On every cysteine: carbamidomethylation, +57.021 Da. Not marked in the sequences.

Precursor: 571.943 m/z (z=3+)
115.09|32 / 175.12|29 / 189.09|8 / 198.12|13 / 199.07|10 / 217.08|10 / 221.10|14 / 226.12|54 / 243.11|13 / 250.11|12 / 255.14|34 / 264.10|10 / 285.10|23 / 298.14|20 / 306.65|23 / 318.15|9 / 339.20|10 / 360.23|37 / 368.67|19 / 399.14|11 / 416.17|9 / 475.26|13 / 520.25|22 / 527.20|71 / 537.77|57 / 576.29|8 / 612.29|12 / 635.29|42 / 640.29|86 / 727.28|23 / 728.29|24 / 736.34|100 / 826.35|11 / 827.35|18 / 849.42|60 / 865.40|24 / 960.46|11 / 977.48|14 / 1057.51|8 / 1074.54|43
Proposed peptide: M(ox)HNQIPQITCDGKR (prob. 99%)
Matched intensity: 75%
Cleavages seen: 11 of 13
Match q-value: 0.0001
Neutral mass: 1712.807 Da
Order not fixed by the main ion series: M1-H2, G12-K13
Fragment assignments: 736.34: y6 | 640.29: b5 | 527.20: b4 | 849.42: y7 | 537.77: y9++ | 226.12: int(PQ) | 1074.54: y9 | 635.29: y5 | 360.23: y3 | 175.12: y1 | 865.40: b7 | 285.10: b2 | 368.67: y6++ | 977.48: y8 | 221.10: b2-CH4SO | 198.12: int(PQ-CO) | 243.11: int(NQ) | 475.26: y4 | 612.29: a5 | 399.14: b3 | 339.20: int(QIP) | 264.10: b4++ | 318.15: y5++ | 1057.51: y9-NH3 | 576.29: b5-CH4SO

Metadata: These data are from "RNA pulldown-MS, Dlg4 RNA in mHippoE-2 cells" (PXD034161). Derived from Mus musculus. Sample conditions: strain: mHippoE-2; material: hippocampal cell line lysate; extract: RNA pulldown, streptavidin-agarose, biotin elution. Digestion protease: trypsin. The instrument used was Q Exactive HF.